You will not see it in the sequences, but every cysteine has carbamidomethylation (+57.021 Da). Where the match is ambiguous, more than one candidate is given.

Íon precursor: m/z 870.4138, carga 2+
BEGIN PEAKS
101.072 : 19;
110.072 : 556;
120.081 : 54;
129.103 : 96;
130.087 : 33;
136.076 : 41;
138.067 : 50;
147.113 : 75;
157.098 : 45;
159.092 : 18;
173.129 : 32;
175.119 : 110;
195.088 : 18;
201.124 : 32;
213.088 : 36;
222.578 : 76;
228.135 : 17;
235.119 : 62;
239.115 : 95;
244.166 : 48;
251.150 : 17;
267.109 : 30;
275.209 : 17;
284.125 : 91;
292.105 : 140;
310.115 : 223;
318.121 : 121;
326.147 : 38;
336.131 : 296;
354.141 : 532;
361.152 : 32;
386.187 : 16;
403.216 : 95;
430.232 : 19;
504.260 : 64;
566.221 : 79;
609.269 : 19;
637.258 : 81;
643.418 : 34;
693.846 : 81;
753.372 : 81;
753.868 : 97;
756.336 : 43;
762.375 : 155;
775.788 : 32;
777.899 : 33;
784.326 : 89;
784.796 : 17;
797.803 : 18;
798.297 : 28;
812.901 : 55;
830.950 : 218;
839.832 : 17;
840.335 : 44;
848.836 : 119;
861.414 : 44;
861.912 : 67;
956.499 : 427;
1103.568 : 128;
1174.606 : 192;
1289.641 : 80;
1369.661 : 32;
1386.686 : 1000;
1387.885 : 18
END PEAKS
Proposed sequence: DTHPDAFPNQLTPMR
Conf.: very high
PTMs: none | Chemical formula: C75H114N22O24S | Calculated mass: 1738.8097 Da | Cleavages seen: 11 of 14 | Protein: Cytosolic phospholipase A2 zeta (PLA2G4F, Q68DD2) | Position in protein: 659-673 | Precursor neutral mass: 1738.813 Da
Peaks accounted for: {"y12": 1386.686, "immonium H": 110.072, "b3": 354.141, "y8": 956.499, "b3-H2O": 336.131, "y10": 1174.606, "y13^2": 762.375, "y9": 1103.568, "y1": 175.119, "y13-NH3^2": 753.868, "int TH": 239.115, "y3": 403.216, "int PDA": 284.125, "b7": 784.326, "y13-H2O^2": 753.372, "b6": 637.258, "y12^2": 693.846, "y11": 1289.641, "b5": 566.221, "parent-H2O^2 isotope": 861.912, "y4": 504.260, "int HP": 235.119, "y14^2": 812.901, "immonium F": 120.081, "parent-H2O^2": 861.414, "a7": 756.336, "a3": 326.147, "int PD": 213.088, "y12-NH3": 1369.661, "y7^2": 430.232, "immonium Q": 101.072, "y3-NH3": 386.187}

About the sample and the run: This one is from Homo sapiens. Conditions of this sample: material: kidney tissue; method: LC-MS/MS, Q Exactive HF. The digesting enzyme was trypsin. Fragmentation mode: HCD.